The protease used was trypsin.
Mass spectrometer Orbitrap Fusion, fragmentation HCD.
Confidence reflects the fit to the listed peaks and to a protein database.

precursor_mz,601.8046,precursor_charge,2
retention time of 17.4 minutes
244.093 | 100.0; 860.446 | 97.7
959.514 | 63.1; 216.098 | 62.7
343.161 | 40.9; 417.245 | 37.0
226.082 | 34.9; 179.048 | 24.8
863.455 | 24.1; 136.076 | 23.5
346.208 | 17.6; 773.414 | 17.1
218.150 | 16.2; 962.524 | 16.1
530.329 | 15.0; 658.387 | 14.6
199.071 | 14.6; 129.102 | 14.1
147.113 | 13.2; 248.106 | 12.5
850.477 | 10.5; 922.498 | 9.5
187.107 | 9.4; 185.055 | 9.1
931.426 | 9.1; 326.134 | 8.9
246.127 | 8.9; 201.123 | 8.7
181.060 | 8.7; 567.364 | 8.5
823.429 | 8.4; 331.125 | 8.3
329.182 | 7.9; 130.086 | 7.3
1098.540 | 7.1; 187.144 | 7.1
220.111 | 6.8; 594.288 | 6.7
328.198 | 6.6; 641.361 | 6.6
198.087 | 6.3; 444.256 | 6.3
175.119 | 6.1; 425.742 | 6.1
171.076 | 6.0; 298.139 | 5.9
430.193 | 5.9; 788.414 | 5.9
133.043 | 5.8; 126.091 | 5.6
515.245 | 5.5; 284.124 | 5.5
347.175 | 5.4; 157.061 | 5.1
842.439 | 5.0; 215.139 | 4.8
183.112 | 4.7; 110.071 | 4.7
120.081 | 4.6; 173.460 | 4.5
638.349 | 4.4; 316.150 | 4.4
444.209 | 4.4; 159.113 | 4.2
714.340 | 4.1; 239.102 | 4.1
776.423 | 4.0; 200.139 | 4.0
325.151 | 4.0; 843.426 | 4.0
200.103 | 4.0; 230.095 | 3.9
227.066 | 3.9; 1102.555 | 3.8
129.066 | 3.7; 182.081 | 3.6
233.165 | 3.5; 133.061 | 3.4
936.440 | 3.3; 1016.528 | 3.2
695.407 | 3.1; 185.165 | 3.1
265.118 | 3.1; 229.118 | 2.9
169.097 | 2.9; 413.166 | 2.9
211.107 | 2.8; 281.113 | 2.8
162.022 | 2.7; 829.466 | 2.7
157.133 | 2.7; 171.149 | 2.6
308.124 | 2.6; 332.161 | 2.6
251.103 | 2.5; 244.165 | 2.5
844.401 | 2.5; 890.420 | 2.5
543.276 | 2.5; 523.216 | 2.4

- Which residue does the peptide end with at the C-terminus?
  Residue: lysine (K).

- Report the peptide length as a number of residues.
  It has 11 residues.

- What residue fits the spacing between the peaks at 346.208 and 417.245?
  The interval measures 71.037 and matches alanine (A), residue mass 71.037.

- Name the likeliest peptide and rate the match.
  NEVSDQIAQAK (prob. 0.99)

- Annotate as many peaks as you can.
  y1 +K at 147.11 | y2 +A at 218.15 | y3 +Q at 346.21 | y4 +A at 417.25 | y5 +I at 530.33 | y6 +Q at 658.39 | y7 +D at 773.41 | y8 +S at 860.45 | y9 +V at 959.51 | b2 +NE at 244.09 | b3 +V at 343.16 | b4 +S at 430.19 | y1-H2O at 129.10 | y1-NH3 at 130.09 | y2-H2O at 200.14 | y2-NH3 at 201.12 | y3-H2O at 328.20 | y3-NH3 at 329.18 | y6-NH3 at 641.36 | y8-H2O at 842.44 | y8-NH3 at 843.43 | b2-H2O at 226.08 | b2-NH3 at 227.07 | b3-H2O at 325.15 | b3-NH3 at 326.13 | b4-NH3 at 413.17 | a2 at 216.10 | int(VS-CO) at 159.11 | int(VS-H2O) at 169.10 | int(VS) at 187.11 | int(AQ) at 200.10 | int(EV-H2O) at 211.11 | int(EV) at 229.12 | int(EVS-H2O) at 298.14 | int(EVS) at 316.15 | int(SDQ) at 331.13 | int(SDQI) at 444.21

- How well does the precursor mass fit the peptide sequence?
  m/z calculated: 601.8042. Resulting error: +0.6 ppm.